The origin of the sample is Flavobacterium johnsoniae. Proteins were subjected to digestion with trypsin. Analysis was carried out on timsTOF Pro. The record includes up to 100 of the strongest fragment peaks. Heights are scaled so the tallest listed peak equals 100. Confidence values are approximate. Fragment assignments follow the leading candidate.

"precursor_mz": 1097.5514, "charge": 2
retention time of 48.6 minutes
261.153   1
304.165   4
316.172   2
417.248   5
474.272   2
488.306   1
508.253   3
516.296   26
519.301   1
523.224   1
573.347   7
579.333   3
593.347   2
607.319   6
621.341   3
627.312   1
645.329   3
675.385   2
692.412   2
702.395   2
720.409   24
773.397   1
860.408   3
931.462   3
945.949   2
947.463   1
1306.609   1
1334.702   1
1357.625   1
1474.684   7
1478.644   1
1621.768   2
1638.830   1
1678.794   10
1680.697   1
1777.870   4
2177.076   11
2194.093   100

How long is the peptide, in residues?
Its length is 21 residues.

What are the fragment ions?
{"261.153": "y2 +NK", "645.329": "y6", "860.408": "y8 +SQ", "931.462": "y9 +A", "1306.609": "y12 +NNF", "1474.684": "y14 +PA", "1621.768": "y15 +F", "1777.870": "y17 +VG", "304.165": "b3 +GFV", "417.248": "b4 +I", "573.347": "b6 +VG", "720.409": "b7 +F", "1334.702": "b13", "1678.794": "b16 +SQE", "627.312": "y6-H2O", "702.395": "b7-H2O", "692.412": "a7", "2194.093": "precursor"}

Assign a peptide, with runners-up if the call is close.
GFVIVGFPANNFASQEPGTNK [99%]

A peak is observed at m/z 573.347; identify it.
m/z 573.347 is identified as b6, representing the first 6 residues (GFVIVG), charge 1+.

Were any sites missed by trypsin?
None present.

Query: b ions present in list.
b3, b4, b6, b7, b13 and b16.